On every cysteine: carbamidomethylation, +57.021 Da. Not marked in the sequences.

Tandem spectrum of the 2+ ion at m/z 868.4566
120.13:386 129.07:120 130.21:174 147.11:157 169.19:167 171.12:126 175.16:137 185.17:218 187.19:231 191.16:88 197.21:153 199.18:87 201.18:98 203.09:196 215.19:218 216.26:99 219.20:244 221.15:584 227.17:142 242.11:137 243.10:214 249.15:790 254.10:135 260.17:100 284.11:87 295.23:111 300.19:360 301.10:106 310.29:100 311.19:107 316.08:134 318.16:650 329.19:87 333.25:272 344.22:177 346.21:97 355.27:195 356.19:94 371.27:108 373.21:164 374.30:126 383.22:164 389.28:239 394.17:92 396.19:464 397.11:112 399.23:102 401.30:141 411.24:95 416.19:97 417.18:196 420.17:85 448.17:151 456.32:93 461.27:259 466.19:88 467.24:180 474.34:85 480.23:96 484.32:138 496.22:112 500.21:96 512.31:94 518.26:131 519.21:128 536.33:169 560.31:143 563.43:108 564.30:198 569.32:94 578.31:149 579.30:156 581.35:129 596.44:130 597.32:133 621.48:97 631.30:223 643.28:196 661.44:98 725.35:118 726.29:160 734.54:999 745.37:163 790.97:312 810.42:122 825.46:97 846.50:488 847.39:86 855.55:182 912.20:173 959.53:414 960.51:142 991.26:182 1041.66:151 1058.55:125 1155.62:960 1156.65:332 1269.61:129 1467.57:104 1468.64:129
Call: TFFANPVLTNAVDQAK
Estimated probability: 0.99
Also possible: none found
Mods: none; Molecular formula: C79H122N20O24; Monoisotopic mass: 1734.8941 Da; Error: +2.6 ppm; Explained intensity: 37%; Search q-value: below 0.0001; Residues the ladder does not order: T1-F2, Q14-A15
Peak assignments: 120.13 = imm(F), 129.07 = y1-H2O, 147.11 = y1, 201.18 = y2-NH3, 221.15 = a2, 249.15 = b2, 329.19 = y3-NH3, 346.21 = y3, 396.19 = b3, 397.11 = b3 13C, 461.27 = y4, 467.24 = b4, 480.23 = y9++, 560.31 = y5, 564.30 = b5-NH3, 578.31 = y11++, 581.35 = b5, 631.30 = y6, 745.37 = y7, 846.50 = y8, 847.39 = y8 13C, 959.53 = y9, 960.51 = y9 13C, 1058.55 = y10, 1155.62 = y11, 1156.65 = y11 13C, 1269.61 = y12

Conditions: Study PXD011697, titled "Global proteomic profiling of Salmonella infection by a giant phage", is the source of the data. organism=Salmonella phage SPN3US. Conditions of this sample: material: cells; medium: M9CA medium with glucose. Proteins were proteolysed with trypsin. Note that the instrument was Orbitrap Fusion Lumos. Fragment tolerance: 0.5 m/z.